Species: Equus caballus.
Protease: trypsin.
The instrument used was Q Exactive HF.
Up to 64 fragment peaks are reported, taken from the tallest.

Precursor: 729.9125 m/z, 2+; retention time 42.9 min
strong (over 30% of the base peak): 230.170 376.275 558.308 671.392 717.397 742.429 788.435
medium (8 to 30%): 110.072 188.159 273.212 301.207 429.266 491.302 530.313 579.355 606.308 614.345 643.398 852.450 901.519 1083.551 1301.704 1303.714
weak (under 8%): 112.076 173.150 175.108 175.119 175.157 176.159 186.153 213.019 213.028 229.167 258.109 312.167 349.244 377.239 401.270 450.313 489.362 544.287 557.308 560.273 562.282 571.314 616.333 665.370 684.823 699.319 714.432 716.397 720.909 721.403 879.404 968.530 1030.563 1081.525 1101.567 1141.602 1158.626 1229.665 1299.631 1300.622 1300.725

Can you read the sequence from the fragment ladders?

Precursor m/z = 729.9125, charge = 2+, neutral mass = 1457.810 Da.

y ladder from the C-terminus, baseline water + proton = 19.018:
y1 376.275: +357.257 = K(+229.16)
y2 491.302: +115.027 = D
y4 717.397: +226.095 = a gap that fits E + P (order open)
y5 788.435: +71.038 = A
y6 901.519: +113.084 = L/I
y7 1030.563: +129.044 = E
y8 1158.626: +128.063 = Q
Spacing between the final y ion and MH+: 300.19 = A with the terminal +229.16

b ions: N-terminus first, starting mass one proton (1.007):
b1 301.207: +300.200 = A with the terminal +229.16
b2 429.266: +128.059 = Q
b3 558.308: +129.042 = E
b4 671.392: +113.084 = L/I
b5 742.429: +71.037 = A
b7 968.530: +226.101 = a gap that fits E + P (order open)
b8 1083.551: +115.021 = D
(MH+ - H2O) less the final b ion: 357.26 = K(+229.16)

From these steps alone: (tmt)-AQELA{226.101}DK(tmt). Read L as L or I.

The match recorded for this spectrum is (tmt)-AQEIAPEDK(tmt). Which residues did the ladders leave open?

226.101 Da is PE, whose residues add up to 226.095.
Total: 1457.813 Da calculated, 1457.810 Da from the precursor.

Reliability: 99%
Peak labels:
230.170  cleaved tag
258.109  internal QE
273.212  a1
301.207  b1
376.275  y1
401.270  a2
429.266  b2
491.302  y2
530.313  a3
558.308  b3
643.398  a4
671.392  b4
714.432  a5
717.397  y4
720.909  precursor-18^2
721.403  precursor-17^2
742.429  b5
788.435  y5
901.519  y6
968.530  b7
1030.563  y7
1083.551  b8
1141.602  y8-17
1158.626  y8